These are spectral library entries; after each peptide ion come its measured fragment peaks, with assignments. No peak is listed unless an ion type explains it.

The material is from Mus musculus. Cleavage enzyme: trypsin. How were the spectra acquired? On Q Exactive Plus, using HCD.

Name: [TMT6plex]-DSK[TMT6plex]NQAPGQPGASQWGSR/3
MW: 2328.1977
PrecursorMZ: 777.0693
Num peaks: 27
101.07 9 imm Q
155.08 11 int. PG
158.09 7 y1-NH3
159.09 9 imm W
175.12 17 y1
230.17 42 tag ion
283.14 22 int. PGQ
319.17 7 y3
345.20 25 b1
452.27 20 b4++
473.23 11 y9++
505.25 7 y4
516.30 100 b5++
551.81 81 b6++
628.85 21 b8++
692.88 51 b9++
720.34 12 y6
771.40 16 precursor-NH3+++
848.40 14 y8
903.53 8 b4
945.45 85 y9
1031.58 10 b5
1074.62 7 a6
1102.62 16 b6
1130.53 12 y11
1227.58 62 y12
1298.62 11 y13
Match probability: 99%

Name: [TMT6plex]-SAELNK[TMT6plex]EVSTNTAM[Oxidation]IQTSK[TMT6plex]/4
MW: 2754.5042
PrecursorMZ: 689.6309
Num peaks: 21
216.10 11 int. TN
230.17 100 tag ion
337.70 13 y4-H2O++
376.27 77 y1
463.31 59 y2
517.28 13 b3
551.34 24 b6++
564.35 77 y3
615.86 51 b7++
665.39 58 b8++
675.39 14 y4-NH3
692.41 35 y4
708.91 25 b9++
759.43 18 b10++
805.49 14 y5
816.45 36 b11++
857.97 23 b12-H2O++
866.97 23 b12++
893.49 11 b13-H2O++
902.49 28 b13++
976.01 15 b14++
Match probability: 99%